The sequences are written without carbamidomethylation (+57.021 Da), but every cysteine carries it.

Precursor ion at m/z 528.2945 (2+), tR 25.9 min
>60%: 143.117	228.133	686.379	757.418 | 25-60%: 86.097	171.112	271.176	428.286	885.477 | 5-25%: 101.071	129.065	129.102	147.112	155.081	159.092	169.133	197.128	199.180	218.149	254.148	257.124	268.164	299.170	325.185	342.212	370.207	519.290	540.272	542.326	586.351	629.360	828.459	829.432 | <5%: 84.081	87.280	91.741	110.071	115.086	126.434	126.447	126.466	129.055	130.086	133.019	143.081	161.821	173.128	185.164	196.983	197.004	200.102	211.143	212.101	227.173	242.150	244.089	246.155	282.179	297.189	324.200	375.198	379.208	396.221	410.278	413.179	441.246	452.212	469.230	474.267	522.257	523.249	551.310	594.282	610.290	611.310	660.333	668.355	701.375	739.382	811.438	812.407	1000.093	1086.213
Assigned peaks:
imm(K-NH3) 84.081
imm(L/I) 86.097
int. GA-CO 101.071
int. AA-CO 115.086
int. GA 129.065
y1-H2O 129.102
y1-NH3 130.086
int. AA 143.081
a2 143.117
y1 147.112
b2 171.112
int. GAA 200.102
int. PL 211.143
int. NP 212.101
y2 218.149
b3 228.133
int. LGA 242.150
int. GAAG 257.124
a4 271.176
int. PLA 282.179
b4 299.170
int. NPL 325.185
a5 342.212
b5 370.207
y8^2 379.208
int. NPLA 396.221
y4 428.286
prec-H2O^2 519.290
y5 542.326
b8-H2O 610.290
y6 629.360
y7 686.379
y8 757.418
y9 828.459
y10 885.477
ID: GLGAAGSNPLAK
Reliability: confident, 99%
Modifications: none; Explained intensity: 81%; Bonds covered: 9 of 11; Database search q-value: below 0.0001; Source protein: Mediator of RNA polymerase II transcription subunit 6 (SMACR_02654, A0A8S9A4J7); Organism: Sordaria macrospora; Precursor neutral mass: 1054.574 Da

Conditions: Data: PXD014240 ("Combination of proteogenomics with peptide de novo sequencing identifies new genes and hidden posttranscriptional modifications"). The sample was obtained from Sordaria macrospora. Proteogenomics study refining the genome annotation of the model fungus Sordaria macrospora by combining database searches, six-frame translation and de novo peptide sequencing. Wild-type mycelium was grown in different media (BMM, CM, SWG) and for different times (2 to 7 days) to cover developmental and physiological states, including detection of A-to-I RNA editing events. The sample: strain: R19027 (wild type); genotype: wild type; genome: PRJNA391581; material: mycelium; time: 7 days; medium: BMM liquid medium; method: trypsin digestion, pH 8. The sample was digested using trypsin.